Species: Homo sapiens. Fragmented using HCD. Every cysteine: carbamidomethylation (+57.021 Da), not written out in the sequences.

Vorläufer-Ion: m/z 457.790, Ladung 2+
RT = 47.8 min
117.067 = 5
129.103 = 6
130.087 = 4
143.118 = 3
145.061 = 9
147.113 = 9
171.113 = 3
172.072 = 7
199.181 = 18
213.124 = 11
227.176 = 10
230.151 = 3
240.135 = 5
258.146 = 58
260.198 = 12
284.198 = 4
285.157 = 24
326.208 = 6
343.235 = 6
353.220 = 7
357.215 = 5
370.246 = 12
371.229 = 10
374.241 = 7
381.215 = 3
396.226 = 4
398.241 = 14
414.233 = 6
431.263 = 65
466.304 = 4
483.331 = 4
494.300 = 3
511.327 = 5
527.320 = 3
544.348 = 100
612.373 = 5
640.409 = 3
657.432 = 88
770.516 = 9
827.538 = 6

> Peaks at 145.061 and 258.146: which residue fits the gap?
Spacing 113.085 -> leucine or isoleucine (L/I), residue mass 113.084.

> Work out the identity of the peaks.
117.067 (a2) | 129.103 (y1-H2O) | 130.087 (y1-NH3) | 143.118 (internal GL-CO) | 145.061 (b2) | 147.113 (y1) | 171.113 (internal GL) | 172.072 (internal GN) | 199.181 (internal LL-CO) | 227.176 (internal LL) | 230.151 (a3) | 240.135 (b3-H2O) | 258.146 (b3) | 260.198 (y2) | 284.198 (internal GLL) | 285.157 (internal LGN) | 343.235 (a4) | 353.220 (b4-H2O) | 357.215 (y3-NH3) | 371.229 (b4) | 374.241 (y3) | 398.241 (internal LLGN) | 414.233 (y4-NH3) | 431.263 (y4) | 466.304 (b5-H2O) | 527.320 (y5-NH3) | 544.348 (y5) | 640.409 (y6-NH3) | 657.432 (y6) | 770.516 (y7) | 827.538 (y8)

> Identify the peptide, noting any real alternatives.
SGLLLGNLK
Match probability: 0.99

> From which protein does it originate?
Protein-glutamine gamma-glutamyltransferase E (TGM3, Q08188), residues 635 to 643.

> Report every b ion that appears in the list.
b2, b3 and b4.

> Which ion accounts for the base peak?
The peak at m/z 544.348 is y5: the last 5 residues (LGNLK), charge 1+.

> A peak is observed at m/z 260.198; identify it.
m/z 260.198 is labelled y2, which refers to the last 2 residues (LK), charge 1+.